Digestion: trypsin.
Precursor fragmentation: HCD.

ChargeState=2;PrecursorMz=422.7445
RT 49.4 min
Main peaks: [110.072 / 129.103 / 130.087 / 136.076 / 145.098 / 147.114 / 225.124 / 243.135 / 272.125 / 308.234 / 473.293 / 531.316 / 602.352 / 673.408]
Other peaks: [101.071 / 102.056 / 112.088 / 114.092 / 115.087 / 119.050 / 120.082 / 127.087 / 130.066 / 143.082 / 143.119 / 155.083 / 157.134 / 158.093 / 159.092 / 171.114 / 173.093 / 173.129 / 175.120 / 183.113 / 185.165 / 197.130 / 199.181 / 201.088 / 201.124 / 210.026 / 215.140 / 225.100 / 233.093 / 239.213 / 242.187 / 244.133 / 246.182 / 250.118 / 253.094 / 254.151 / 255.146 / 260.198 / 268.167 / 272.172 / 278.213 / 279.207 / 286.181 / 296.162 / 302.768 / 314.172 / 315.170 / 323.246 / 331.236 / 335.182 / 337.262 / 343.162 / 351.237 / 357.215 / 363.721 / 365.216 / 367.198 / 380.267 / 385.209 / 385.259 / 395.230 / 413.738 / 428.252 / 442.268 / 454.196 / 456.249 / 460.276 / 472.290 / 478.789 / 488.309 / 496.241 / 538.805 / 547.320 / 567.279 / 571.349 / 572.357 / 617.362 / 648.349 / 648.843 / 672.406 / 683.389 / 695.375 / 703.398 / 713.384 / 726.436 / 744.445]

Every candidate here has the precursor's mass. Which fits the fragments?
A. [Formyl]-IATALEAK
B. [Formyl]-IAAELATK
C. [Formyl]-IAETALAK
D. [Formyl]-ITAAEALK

Result: D, [Formyl]-ITAAEALK.

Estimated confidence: highly likely, 85%
Marked peaks:
m/z 102.056: immonium E
m/z 114.092: a1
m/z 129.103: y1-H2O
m/z 130.087: y1-NH3
m/z 147.114: y1
m/z 215.140: a2
m/z 225.124: b2-H2O
m/z 242.187: y2-H2O
m/z 243.135: b2
m/z 260.198: y2
m/z 272.125: AAE internal
m/z 286.181: a3
m/z 296.162: b3-H2O
m/z 314.172: b3
m/z 331.236: y3
m/z 343.162: AAEA internal
m/z 357.215: a4
m/z 367.198: b4-H2O
m/z 385.209: b4
m/z 413.738: precursor-H2O++
m/z 442.268: y4-H2O
m/z 460.276: y4
m/z 496.241: b5-H2O
m/z 531.316: y5
m/z 567.279: b6-H2O
m/z 602.352: y6
m/z 703.398: y7